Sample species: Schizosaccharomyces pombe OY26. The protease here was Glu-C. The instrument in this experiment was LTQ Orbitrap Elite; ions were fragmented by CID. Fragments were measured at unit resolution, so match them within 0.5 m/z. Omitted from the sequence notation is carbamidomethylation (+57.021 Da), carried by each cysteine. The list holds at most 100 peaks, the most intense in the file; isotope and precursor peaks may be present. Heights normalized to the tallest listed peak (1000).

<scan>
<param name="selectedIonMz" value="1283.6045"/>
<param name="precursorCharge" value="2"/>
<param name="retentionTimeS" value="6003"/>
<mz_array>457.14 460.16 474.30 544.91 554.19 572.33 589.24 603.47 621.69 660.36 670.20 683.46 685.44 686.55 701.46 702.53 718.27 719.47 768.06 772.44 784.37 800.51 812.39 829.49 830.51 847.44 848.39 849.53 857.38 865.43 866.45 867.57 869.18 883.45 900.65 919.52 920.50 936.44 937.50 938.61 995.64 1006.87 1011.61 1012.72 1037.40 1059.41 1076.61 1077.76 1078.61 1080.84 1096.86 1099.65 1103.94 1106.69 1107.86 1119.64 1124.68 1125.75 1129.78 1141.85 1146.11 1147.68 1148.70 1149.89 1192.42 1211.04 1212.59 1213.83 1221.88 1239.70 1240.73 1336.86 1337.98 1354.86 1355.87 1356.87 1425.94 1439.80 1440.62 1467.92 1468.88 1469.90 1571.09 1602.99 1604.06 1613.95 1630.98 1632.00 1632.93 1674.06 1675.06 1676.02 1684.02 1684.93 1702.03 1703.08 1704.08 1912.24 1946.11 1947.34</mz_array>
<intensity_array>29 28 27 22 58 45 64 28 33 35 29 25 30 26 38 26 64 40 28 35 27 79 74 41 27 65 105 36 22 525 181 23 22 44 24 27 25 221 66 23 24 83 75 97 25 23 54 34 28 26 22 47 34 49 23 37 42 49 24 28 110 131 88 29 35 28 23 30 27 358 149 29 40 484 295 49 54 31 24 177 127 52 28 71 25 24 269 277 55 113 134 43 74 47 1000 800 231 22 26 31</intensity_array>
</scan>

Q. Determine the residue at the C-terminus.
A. Glutamate, i.e. E.

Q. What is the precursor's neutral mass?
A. Multiplying (m/z − 1.00728) by 2 gives a neutral mass of 2565.194 Da.

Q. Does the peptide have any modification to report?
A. None to report.

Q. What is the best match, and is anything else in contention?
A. YIYDTRAKLDDIYAPFTNEEE (0.99)

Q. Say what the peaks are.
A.
784.37 a6
812.39 b6
847.44 y7-H2O
848.39 y7-NH3
849.53 y7-NH3 iso1
865.43 y7
883.45 b7
919.52 y8-NH3
936.44 y8
937.50 y8 iso1
1006.87 y17²⁺
1011.61 b8
1099.65 y9
1106.69 b9-H2O
1107.86 b9-H2O iso1
1124.68 b9
1212.59 y10
1239.70 b10
1240.73 b10 iso1
1336.86 b11-H2O
1354.86 b11
1355.87 b11 iso1
1467.92 b12
1468.88 b12 iso1
1613.95 b13-NH3
1630.98 b13
1632.00 b13 iso1
1674.06 a14
1702.03 b14
1703.08 b14 iso1
1946.11 b16

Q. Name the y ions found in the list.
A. y7, y8, y9, y10 and y17.